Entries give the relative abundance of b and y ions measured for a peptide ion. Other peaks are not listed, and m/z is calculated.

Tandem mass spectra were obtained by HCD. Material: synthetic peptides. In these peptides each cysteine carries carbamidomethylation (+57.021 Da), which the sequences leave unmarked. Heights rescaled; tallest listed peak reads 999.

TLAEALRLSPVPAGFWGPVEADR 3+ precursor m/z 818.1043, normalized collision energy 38
175.119 576 y1
215.139 410 b2
286.176 66 b3
343.677 84 y6^2+
361.183 240 y3
486.256 49 b5
490.226 165 y4
589.294 73 y5
651.317 65 y12^2+
686.347 413 y6
743.368 999 y7
755.441 101 b7
868.525 70 b8
929.448 595 y8
955.557 224 b9
1019.547 73 y19^2+
1076.516 132 y9
1119.587 156 y21^2+
1133.537 341 y10
1151.678 420 b11
1204.575 205 y11
1301.627 385 y12
1376.790 105 b14

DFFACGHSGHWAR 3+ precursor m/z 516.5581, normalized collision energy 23
175.119 7 y1
246.156 5 y2
263.103 174 b2
285.151 2 y4^2+
313.662 1 y5^2+
357.178 6 y6^2+
410.171 48 b3
425.707 12 y7^2+
432.235 12 y3
454.218 46 y8^2+
481.208 13 b4
534.233 177 y9^2+
558.719 4 b10^2+
569.752 501 y10^2+
626.316 8 y5
641.239 3 b5
643.286 999 y11^2+
687.278 1 b12^2+
713.348 13 y6
716.820 5 y12^2+
835.319 1 b7
850.407 3 y7
907.428 5 y8
1067.459 1 y9

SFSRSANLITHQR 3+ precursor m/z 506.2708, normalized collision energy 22
175.119 28 y1
220.622 45 y3^2+
271.146 215 y4^2+
303.178 53 y2
327.688 107 y5^2+
375.680 114 b7^2+
384.230 39 y6^2+
432.222 229 b8^2+
440.236 200 y3
441.251 30 y7^2+
488.764 36 b9^2+
539.288 47 b10^2+
541.284 999 y4
607.817 58 b11^2+
636.310 54 b6
641.852 157 y11^2+
654.368 256 y5
750.353 270 b7
863.437 517 b8
976.521 50 b9